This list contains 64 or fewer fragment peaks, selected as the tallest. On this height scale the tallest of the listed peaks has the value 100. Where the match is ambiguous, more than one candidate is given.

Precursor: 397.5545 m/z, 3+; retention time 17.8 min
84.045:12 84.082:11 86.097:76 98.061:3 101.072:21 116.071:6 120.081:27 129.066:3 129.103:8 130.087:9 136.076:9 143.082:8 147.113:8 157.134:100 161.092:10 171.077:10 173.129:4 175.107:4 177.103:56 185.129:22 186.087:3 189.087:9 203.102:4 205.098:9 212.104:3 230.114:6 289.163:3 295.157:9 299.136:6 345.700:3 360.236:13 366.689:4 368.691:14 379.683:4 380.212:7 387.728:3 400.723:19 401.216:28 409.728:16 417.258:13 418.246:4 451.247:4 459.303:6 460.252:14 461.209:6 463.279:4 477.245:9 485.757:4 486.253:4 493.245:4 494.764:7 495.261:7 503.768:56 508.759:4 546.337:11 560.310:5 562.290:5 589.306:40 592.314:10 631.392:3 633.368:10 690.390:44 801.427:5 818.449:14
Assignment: ALSTQGSSVGRK
Posterior probability: 99%
Modified residues: none
Monoisotopic mass: 1189.6415 Da
Share of listed intensity explained: 66%
Protein match: Asialoglycoprotein receptor 1 (Asgr1, P34927)
Residues: 89-100
Precursor neutral mass: 1189.642 Da
Order taken from the database: G10-R11
Fragment ions:
ion	m/z
y1 +K	147.113
y3 +GR	360.236
y4 +V	459.303
y5 +S	546.337
y6 +S	633.368
y7 +G	690.390
y7++	345.700
y8 +Q	818.449
y8++	409.728
y9++ +T	460.252
y10++ +S	503.768
y11++ +L	560.310
b2 +AL	185.129
y1-H2O	129.103
y1-NH3	130.087
y8-NH3	801.427
y8-H2O++	400.723
y8-NH3++	401.216
y9-H2O++	451.247
y10-H2O++	494.764
a2	157.134
ST-CO internal	161.092
ST-H2O internal	171.077
QG internal	186.087
ST internal	189.087
TQ-H2O internal	212.104
TQ internal	230.114
Imm-Q-NH3	84.045
Imm-K-NH3	84.082
Imm-L/I	86.097
Imm-Q	101.072
y10-H2O++ isotope	495.261

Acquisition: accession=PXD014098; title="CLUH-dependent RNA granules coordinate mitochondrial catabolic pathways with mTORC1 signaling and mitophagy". Organism: Mus musculus. Recorded for this sample: material: primary hepatocytes; genotype: liver-specific Cluh knockout. The peptides result from digestion with trypsin. Fragmentation: HCD; instrument: Q Exactive.